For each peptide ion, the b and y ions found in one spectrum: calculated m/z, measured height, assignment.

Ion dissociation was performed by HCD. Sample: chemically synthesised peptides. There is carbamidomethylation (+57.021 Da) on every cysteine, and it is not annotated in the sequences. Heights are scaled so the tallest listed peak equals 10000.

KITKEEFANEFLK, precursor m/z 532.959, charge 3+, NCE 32
147.11,"10000" <y1>;
242.19,"1840" <b2>;
260.20,"4666" <y2>;
300.69,"339" <b5^2>;
325.68,"284" <y5^2>;
343.23,"2094" <b3>;
361.20,"214" <y6^2>;
365.21,"824" <b6^2>;
407.27,"3542" <y3>;
434.73,"629" <y7^2>;
438.74,"931" <b7^2>;
471.33,"735" <b4>;
474.26,"466" <b8^2>;
531.28,"764" <b9^2>;
536.31,"2314" <y4>;
595.81,"2116" <b10^2>;
600.37,"468" <b5>;
627.82,"3958" <y10^2>;
650.35,"6404" <y5>;
669.34,"1546" <b11^2>;
678.35,"6798" <y11^2>;
721.39,"7621" <y6>;
725.88,"931" <b12^2>;
729.41,"783" <b6>;
734.89,"4641" <y12^2>;
868.46,"3797" <y7>;
876.48,"498" <b7>;
947.52,"492" <b8>;
997.50,"2401" <y8>;
1061.56,"278" <b9>;
1126.54,"3246" <y9>;
1190.61,"588" <b10>;
1254.64,"583" <y10>;
1337.67,"268" <b11>;
1355.68,"136" <y11>

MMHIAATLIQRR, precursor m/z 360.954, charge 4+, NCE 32
175.12,"3503" <y1>;
286.68,"1052" <y4^2>;
343.23,"1697" <y5^2>;
393.58,"2734" <y10^3>;
393.75,"3630" <y6^2>;
400.15,"2864" <b3>;
429.27,"5942" <y7^2>;
459.28,"551" <y3>;
464.79,"9604" <y8^2>;
513.23,"477" <b4>;
521.33,"10000" <y9^2>;
572.36,"536" <y4>;
589.86,"1990" <y10^2>;
655.31,"189" <b6>;
685.45,"185" <y5>

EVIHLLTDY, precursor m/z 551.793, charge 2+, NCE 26
182.08,"10000" <y1>;
229.12,"787" <b2>;
297.11,"6831" <y2>;
398.16,"2007" <y3>;
403.74,"110" <b7^2>;
461.26,"1188" <b8^2>;
479.26,"1053" <b4>;
511.24,"121" <y4>;
592.35,"2468" <b5>;
624.32,"119" <y5>;
705.43,"3987" <b6>;
761.38,"375" <y6>;
806.48,"2759" <b7>;
874.47,"1696" <y7>;
921.50,"7324" <b8>;
973.54,"148" <y8>

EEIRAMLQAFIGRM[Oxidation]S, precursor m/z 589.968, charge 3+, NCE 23
106.05,"1029" <y1>;
205.10,"1649" <y3^2>;
253.09,"400" <y2>;
259.09,"446" <b2>;
290.15,"1571" <y5^2>;
363.68,"2256" <y6^2>;
399.20,"1147" <y7^2>;
409.19,"352" <y3>;
422.22,"723" <b7^2>;
466.21,"10000" <y4>;
486.25,"4856" <b8^2>;
521.77,"6191" <b9^2>;
579.29,"8286" <y5>;
595.31,"2378" <b10^2>;
726.36,"5776" <y6>;
730.36,"892" <b6>;
755.41,"1310" <y13^2>;
797.40,"4309" <y7>;
843.44,"1947" <b7>;
925.46,"635" <y8>;
971.50,"890" <b8>;
1042.54,"2673" <b9>;
1189.60,"1099" <b10>

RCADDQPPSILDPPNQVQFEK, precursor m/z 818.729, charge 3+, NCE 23
147.11,"217" <y1>;
276.16,"225" <y2>;
373.65,"164" <b6^2>;
422.17,"839" <b7^2>;
423.22,"385" <y3>;
470.70,"339" <b8^2>;
495.26,"303" <y8^2>;
503.20,"118" <b4>;
514.22,"594" <b9^2>;
543.78,"10000" <y9^2>;
551.28,"321" <y4>;
570.76,"643" <b10^2>;
601.30,"744" <y10^2>;
618.23,"732" <b5>;
627.30,"872" <b11^2>;
650.35,"175" <y5>;
657.84,"127" <y11^2>;
684.81,"599" <b12^2>;
714.38,"71" <y12^2>;
733.34,"202" <b13^2>;
746.29,"5664" <b6>;
778.41,"89" <y6>;
843.34,"314" <b7>;
854.95,"955" <y15^2>;
892.45,"152" <y7>;
952.45,"120" <b17^2>;
989.51,"1034" <y8>;
1016.48,"116" <b18^2>;
1027.43,"638" <b9>;
1069.52,"213" <y19^2>;
1086.56,"6191" <y9>;
1140.51,"903" <b10>;
1201.58,"1854" <y10>;
1253.59,"623" <b11>;
1314.67,"548" <y11>;
1368.62,"2881" <b12>;
1611.84,"135" <y14>

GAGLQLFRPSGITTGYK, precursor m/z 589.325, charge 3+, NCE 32
129.07,"1219" <b2>;
147.11,"1119" <y1>;
186.09,"1436" <b3>;
299.17,"864" <b4>;
310.18,"624" <y2>;
367.20,"670" <y3>;
427.23,"195" <b5>;
468.25,"582" <y4>;
540.30,"1201" <y10^2>;
569.29,"733" <y5>;
613.83,"4216" <y11^2>;
670.37,"7017" <y12^2>;
734.40,"10000" <y13^2>;
739.40,"268" <y7>;
790.94,"1000" <y14^2>;
819.45,"5273" <y15^2>;
826.43,"196" <y8>;
843.48,"171" <b8>;
923.48,"1296" <y9>;
1226.65,"107" <y11>